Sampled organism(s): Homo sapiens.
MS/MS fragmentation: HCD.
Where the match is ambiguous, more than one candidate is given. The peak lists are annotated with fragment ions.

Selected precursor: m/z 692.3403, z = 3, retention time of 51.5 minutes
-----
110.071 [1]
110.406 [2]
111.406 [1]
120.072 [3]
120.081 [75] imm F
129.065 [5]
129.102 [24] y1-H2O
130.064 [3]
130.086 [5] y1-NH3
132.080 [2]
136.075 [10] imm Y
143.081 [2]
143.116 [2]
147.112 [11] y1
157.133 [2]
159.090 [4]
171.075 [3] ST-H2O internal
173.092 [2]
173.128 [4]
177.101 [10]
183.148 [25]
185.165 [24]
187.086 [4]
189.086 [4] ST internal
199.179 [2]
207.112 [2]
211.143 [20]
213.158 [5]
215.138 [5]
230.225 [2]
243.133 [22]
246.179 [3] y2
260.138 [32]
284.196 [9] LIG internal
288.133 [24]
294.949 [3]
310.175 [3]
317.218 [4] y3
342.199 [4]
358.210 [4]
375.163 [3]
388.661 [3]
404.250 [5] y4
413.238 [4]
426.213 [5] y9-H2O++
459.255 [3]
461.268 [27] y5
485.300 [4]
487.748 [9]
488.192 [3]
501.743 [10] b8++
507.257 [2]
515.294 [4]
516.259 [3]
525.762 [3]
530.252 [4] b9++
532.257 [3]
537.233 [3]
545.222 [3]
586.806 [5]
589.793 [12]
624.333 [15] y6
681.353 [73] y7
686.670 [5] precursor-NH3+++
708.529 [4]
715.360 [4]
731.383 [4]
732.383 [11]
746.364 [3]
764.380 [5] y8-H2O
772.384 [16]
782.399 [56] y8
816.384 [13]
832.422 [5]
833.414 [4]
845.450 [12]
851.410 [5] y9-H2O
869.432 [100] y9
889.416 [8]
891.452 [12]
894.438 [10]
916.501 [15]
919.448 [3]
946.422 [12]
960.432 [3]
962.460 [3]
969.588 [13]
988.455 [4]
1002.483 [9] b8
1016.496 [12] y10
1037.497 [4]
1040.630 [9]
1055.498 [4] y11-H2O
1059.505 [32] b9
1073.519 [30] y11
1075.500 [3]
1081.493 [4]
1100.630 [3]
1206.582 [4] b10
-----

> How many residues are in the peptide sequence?
Its length is 19 residues.

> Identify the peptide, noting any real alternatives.
(+42.01)-EKVC(+57.02)LIGC(+57.02)GFSTGYGSAVK [high]

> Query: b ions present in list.
b8, b9 and b10.

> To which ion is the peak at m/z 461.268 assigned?
m/z 461.268: y5, the last 5 residues (GSAVK), charge 1+.

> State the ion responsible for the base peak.
m/z 869.432 corresponds to y9, i.e. the last 9 residues (STGYGSAVK), charge 1+.

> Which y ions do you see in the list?
y1, y2, y3, y4, y5, y6, y7, y8, y9, y10 and y11.